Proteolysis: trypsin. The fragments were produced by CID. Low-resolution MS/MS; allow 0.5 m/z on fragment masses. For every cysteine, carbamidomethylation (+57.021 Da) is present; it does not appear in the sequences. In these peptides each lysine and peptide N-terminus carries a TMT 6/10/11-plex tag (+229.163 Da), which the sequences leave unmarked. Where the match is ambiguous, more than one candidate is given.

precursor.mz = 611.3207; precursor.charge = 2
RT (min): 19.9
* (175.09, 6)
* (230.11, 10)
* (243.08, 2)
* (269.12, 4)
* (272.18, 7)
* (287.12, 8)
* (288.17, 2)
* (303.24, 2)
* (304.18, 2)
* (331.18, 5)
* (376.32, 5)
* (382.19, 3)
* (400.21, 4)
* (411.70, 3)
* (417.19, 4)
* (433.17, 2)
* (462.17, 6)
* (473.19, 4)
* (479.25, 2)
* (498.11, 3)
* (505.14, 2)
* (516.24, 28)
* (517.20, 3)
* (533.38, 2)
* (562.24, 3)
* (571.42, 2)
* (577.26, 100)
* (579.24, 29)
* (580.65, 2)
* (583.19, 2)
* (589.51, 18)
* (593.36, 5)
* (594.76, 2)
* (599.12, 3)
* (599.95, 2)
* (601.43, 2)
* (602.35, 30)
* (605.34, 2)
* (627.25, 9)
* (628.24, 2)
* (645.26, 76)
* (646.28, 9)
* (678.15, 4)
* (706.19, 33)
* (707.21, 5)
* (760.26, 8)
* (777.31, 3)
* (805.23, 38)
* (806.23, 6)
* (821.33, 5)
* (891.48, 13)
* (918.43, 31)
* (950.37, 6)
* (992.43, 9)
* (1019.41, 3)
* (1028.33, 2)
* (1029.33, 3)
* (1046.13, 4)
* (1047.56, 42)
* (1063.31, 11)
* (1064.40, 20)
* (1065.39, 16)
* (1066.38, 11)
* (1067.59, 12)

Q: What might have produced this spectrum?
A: {"TMDEVIER": "99%"}

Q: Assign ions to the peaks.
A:
y1	175.09
y2-NH3	287.12
a1	303.24
y2	304.18
b1	331.18
y3-NH3	400.21
y3	417.19
b2	462.17
y4	516.24
y4 isotope	517.20
b3	577.26
precursor-H2O^2	602.35
y5-H2O	627.25
y5	645.26
y5 isotope	646.28
b4	706.19
b4 isotope	707.21
y6	760.26
a5	777.31
b5	805.23
b5 isotope	806.23
y7	891.48
b6	918.43
b7-H2O	1029.33
b7	1047.56

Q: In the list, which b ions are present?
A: b1, b2, b3, b4, b5, b6 and b7.

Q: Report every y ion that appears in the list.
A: y1, y2, y3, y4, y5, y6 and y7.

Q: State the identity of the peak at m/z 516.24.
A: Identity of m/z 516.24: y4 - the last 4 residues (VIER), charge 1+.